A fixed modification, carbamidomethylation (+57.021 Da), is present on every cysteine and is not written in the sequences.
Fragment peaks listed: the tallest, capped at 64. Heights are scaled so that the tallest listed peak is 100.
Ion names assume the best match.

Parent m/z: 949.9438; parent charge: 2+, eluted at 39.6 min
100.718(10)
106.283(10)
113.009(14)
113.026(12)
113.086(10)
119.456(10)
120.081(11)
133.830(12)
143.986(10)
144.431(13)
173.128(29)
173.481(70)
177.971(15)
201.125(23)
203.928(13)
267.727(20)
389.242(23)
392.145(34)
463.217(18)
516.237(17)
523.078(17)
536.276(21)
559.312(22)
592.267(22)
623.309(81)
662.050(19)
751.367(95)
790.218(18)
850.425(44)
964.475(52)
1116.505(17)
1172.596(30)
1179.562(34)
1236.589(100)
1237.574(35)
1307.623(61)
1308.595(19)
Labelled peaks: 389.24 -> y3 +IEK, 536.28 -> y4 +M(ox), 623.31 -> y5 +S, 751.37 -> y6 +Q, 850.43 -> y7 +V, 964.48 -> y8 +N, 1179.56 -> y10 +SQ, 1236.59 -> y11 +G, 1307.62 -> y12 +A, 201.13 -> b2 +SL, 463.22 -> b4 +FD, 592.27 -> b5 +E, 559.31 -> y5-CH4SO, 1172.60 -> y11-CH4SO, 173.13 -> a2, 392.15 -> int FDE, 120.08 -> immonium F
Proposed peptides:
#1 SLFDEAGSQNVQSM(ox)IEK (confidence 99%)
Mods: oxidation on M14
Chemical formula: C79H127N21O31S
Theoretical neutral mass: 1897.8728 Da
Error: +0.2 ppm
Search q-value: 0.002
Protein: Phosphoglycerate kinase (pgk1, B6K4U7)
Protein positions: 253-269
Protein's organism: Schizosaccharomyces japonicus
Observed mass: 1897.873 Da

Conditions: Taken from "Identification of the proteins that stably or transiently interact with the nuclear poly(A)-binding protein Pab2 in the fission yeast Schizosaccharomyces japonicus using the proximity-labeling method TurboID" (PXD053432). The biological source of the sample is Schizosaccharomyces japonicus. Experimental condition: material: vegetative cells; genotype: parental strain (untagged); treatment: no bait (parental control); extract: streptavidin enrichment of biotinylated proteins. The proteins were cleaved with trypsin. Instrument: Orbitrap Fusion; fragmentation: HCD.